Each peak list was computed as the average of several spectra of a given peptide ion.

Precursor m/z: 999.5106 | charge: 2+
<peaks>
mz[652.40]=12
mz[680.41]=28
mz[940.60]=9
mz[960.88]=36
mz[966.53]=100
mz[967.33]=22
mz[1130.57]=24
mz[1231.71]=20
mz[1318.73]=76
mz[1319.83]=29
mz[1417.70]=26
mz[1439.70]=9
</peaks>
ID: NEISHVSTGGGASLELLEGK (90%)
Modified residues: none
Matched intensity: 57%
Backbone bonds with an ion: 5 of 19
From protein: Phosphoglycerate kinase (PGK, P27362)
Protein positions: 386-405
Order not shown by the fragments: N1-H5, G9-E15, L16-K20
Marked peaks:
  652.40 a(6)
  680.41 b(6)
  1130.57 y(12)
  1231.71 y(13)
  1318.73 y(14)
  1319.83 y(14) M+1
  1417.70 y(15)
  1439.70 b(15)

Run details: The sample was obtained from Plasmodium falciparum. Peptides were fragmented with CID. Fragment masses are of low resolution, good to about 0.5 m/z.